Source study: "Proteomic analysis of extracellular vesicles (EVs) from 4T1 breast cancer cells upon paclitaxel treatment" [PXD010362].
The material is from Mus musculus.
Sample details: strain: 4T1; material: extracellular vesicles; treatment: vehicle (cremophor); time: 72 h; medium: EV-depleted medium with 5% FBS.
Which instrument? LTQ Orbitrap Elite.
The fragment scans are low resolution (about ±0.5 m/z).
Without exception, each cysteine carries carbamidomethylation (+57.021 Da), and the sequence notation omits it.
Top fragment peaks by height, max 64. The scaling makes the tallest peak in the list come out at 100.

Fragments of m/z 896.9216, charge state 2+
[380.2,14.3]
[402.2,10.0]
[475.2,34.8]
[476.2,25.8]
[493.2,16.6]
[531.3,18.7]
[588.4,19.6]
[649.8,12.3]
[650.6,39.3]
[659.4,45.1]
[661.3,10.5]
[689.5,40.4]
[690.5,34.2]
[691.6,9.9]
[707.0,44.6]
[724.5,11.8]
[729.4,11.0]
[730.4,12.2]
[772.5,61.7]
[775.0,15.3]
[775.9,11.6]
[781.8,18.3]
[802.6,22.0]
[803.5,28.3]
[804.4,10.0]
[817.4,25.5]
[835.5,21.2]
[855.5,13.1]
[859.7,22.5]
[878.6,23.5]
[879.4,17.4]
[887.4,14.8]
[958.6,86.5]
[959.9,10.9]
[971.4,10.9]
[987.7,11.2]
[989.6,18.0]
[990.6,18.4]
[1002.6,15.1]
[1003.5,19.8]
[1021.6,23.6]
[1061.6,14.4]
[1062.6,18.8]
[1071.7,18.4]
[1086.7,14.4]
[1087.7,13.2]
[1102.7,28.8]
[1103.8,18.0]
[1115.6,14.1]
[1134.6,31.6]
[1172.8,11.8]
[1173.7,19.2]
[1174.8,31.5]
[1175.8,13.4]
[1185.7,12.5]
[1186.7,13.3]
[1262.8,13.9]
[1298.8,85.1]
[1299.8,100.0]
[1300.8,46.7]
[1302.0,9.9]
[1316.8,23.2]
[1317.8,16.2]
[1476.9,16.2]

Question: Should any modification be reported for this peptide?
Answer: No modifications to list.

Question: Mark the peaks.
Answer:
- 402.2: y3
- 531.3: y4
- 659.4: y5
- 707.0: y11-H2O²⁺
- 772.5: y6
- 817.4: b7-H2O
- 835.5: b7
- 958.6: y7
- 1003.5: b8-H2O
- 1021.6: b8
- 1071.7: y8
- 1134.6: b9
- 1172.8: y9

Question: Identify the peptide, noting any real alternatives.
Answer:
1. ACMEETLWLQENIR | 0.99

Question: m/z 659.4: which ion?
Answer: The peak at m/z 659.4 comes from y5, that is, the last 5 residues (QENIR), charge 1+.

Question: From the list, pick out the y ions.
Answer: y3, y4, y5, y6, y7, y8 and y9.

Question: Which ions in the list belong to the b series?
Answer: b7, b8 and b9.